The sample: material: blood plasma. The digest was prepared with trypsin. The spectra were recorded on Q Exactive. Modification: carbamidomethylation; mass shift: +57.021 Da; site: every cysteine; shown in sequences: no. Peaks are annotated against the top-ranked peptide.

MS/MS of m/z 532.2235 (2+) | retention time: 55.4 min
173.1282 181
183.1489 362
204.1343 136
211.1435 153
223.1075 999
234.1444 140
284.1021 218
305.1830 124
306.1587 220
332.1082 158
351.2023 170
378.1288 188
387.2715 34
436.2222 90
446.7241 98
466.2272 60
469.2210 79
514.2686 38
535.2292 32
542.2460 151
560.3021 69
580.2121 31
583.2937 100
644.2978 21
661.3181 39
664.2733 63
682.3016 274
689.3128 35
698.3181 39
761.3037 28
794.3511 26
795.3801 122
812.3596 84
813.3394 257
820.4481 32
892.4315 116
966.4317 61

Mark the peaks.
y2 +SK = 234.1444, y3 +A = 305.1830, y4 +M = 436.2222, y5 +F = 583.2937, y6 +D = 698.3181, y7 +D = 813.3394, a2 = 223.1075, int DDF = 378.1288

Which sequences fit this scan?
SYDDFMASK
Confidence: 99%